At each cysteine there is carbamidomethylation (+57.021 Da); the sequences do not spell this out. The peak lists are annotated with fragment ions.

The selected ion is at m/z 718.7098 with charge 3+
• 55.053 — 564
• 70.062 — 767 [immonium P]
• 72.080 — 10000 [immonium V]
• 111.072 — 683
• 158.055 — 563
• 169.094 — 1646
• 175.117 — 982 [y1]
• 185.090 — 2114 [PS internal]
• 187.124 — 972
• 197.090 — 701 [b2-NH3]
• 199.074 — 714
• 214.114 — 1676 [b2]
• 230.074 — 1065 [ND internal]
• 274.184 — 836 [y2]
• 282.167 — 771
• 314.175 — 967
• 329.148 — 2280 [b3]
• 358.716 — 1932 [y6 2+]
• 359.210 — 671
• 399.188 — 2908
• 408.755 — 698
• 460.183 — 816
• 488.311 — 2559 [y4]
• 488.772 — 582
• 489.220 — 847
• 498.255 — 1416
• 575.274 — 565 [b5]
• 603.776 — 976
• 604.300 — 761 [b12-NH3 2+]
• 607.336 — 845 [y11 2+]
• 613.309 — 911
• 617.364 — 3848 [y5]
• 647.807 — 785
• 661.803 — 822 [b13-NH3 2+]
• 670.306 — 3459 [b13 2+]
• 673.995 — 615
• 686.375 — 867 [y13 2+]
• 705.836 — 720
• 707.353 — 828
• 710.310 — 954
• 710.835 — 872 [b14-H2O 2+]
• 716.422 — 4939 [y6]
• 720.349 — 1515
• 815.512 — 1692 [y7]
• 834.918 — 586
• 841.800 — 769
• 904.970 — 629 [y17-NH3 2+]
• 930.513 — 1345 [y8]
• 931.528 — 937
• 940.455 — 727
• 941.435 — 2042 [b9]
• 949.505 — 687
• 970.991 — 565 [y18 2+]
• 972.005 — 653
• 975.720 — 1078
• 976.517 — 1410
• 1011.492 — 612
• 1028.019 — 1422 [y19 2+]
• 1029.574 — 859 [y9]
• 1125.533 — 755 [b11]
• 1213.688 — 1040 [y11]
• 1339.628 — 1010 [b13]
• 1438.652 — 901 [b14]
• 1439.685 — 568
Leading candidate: VNDFVAHGTPSVDVVETLVR (confident)
Modified residues: none; Formula: C95H152N26O31; Theoretical neutral mass: 2153.1117 Da; Precursor mass error: -1.9 ppm; Share of listed intensity explained: 64%; Bonds covered: 14 of 19; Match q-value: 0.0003; Species: Haloferax mediterranei; Order not shown by the fragments: F4-V5, A6-H7, G8-T9, P10-S11, T17-L18

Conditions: Sampled organism(s): Haloferax mediterranei ATCC 33500. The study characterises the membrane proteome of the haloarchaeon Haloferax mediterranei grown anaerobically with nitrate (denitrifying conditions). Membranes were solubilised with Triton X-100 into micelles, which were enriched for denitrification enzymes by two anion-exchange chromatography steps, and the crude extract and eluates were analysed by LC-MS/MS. Sample conditions: strain: R-4 (ATCC 33500); material: membrane fraction (detergent micelles); genotype: wild type; treatment: anaerobic with 50 mM nitrate (denitrifying); time: 6 days anaerobic incubation; medium: 20% salt water with 0.5% yeast extract; extract: Triton X-100 solubilised membrane proteins; method: reversed-phase peptide LC, positive ESI QTOF, Auto MS/MS. Proteolytic enzyme: trypsin. Fragmentation by CID.